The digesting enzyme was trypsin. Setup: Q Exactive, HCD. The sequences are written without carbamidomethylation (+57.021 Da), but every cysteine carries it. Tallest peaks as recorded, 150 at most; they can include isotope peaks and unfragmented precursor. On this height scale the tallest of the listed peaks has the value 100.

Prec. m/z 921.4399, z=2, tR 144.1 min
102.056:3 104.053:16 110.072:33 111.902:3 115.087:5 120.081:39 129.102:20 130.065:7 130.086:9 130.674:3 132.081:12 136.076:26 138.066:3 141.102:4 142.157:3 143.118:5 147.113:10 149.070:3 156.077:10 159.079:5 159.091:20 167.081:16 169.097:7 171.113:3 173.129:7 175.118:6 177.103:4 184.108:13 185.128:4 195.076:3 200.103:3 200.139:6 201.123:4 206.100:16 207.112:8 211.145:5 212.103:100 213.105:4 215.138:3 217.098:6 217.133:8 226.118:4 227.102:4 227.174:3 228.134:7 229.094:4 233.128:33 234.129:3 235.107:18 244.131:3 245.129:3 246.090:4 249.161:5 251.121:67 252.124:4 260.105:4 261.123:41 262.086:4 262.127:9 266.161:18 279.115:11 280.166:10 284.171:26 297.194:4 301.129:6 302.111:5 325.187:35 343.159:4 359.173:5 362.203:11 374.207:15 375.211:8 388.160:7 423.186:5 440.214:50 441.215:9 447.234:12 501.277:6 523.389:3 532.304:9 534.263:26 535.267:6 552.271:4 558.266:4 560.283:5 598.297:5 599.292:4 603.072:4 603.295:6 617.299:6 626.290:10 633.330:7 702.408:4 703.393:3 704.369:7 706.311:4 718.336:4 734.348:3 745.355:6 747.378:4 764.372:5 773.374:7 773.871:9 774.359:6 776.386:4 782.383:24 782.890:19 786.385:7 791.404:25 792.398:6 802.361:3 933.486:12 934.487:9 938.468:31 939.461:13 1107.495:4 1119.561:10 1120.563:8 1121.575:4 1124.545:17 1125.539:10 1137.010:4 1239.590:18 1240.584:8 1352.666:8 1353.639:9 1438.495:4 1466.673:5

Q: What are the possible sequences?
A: MFPNLDWFSAVSYHK - 99%

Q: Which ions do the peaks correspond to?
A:
mz,ion
104.05,immonium M
110.07,immonium H
120.08,immonium F
129.10,y1-H2O
130.09,y1-NH3
136.08,immonium Y
147.11,y1
159.09,immonium W
251.12,a2
252.12,a2 13C
266.16,y2-H2O
279.12,b2
284.17,y2
325.19,internal PNL
343.16,internal NLD
359.17,internal FPN
388.16,internal SYH
440.21,internal PNLD
441.22,internal PNLD 13C
447.23,y3
534.26,y4
535.27,y4 13C
603.30,b5
626.29,internal PNLDW
633.33,y5
704.37,y6
718.34,b6
773.37,y13-H2O²⁺
773.87,y13-NH3²⁺
782.38,y13²⁺
782.89,y13²⁺ 13C
791.40,y7
938.47,y8
1124.55,y9
1125.54,y9 13C
1239.59,y10
1240.58,y10 13C
1352.67,y11

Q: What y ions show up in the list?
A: y1, y2, y3, y4, y5, y6, y7, y8, y9, y10, y11 and y13.

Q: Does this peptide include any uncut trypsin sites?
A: No missed cleavages.

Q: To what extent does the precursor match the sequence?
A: The error is +2.5 ppm relative to the theoretical m/z of 921.4376.